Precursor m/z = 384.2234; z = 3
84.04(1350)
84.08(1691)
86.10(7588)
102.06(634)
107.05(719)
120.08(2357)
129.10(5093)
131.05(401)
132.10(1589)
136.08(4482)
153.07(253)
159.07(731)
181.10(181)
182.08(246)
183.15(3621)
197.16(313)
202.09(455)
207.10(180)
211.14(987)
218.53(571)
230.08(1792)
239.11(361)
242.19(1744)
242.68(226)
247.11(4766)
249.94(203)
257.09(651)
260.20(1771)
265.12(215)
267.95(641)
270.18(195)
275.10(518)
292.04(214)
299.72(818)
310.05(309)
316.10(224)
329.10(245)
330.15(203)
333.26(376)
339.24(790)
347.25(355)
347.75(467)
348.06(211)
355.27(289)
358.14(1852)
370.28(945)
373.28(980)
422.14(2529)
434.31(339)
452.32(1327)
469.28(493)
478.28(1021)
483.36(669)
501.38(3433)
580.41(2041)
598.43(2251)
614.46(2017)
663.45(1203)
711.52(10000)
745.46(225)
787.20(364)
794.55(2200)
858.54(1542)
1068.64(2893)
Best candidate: EYM[Oxidation]PIKLKI
Confidence: 99%
Modifications: oxidation on M3
Theoretical neutral mass: 1149.6468 Da
Intensity explained: 61%
Bonds covered: 7 of 8
Protein match: Protein strawberry notch homolog 1 (SBNO1, A3KN83)
Position in protein: 244-252
Species: Homo sapiens
Precursor neutral mass: 1149.648 Da
Annotation: y6 at 711.52 | imm L/I at 86.10 | imm Y at 136.08 | int PI-CO at 183.15 | y4 at 501.38 | b3-H2O at 422.14 | y7-CH4SO at 794.55 | int PIKLK at 580.41 | y5 at 614.46 | y2 at 260.20 | y2-H2O at 242.19 | imm K-NH3 at 84.08 | y1 at 132.10 | y7 at 858.54 | int PIKL at 452.32 | int PI at 211.14 | y3 at 373.28 | int KLK at 370.28 | int PIK at 339.24 | y4-H2O at 483.36 | a1 at 102.06 | b2-H2O at 275.10 | y6-NH3²⁺ at 347.75 | y3-H2O at 355.27 | y4-NH3²⁺ at 242.68 | a2 at 265.12

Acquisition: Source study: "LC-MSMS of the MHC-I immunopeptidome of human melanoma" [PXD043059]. Taxon: Homo sapiens. The study maps the MHC class I immunopeptidome of human melanoma to identify tumor antigens for immunotherapy. HLA class I-bound peptides were immunopurified and sequenced by LC-MS/MS, and the peptides were identified against sample-specific databases built from RNA-sequencing. The deposited runs come from several melanoma samples (cell lines or tumor tissues), each injected once or twice, with no treatment groups. The sample: extract: MHC class I immunoprecipitated peptides. The peptides were not produced by a protease digestion step. Mass spectrometer used: orbitrap.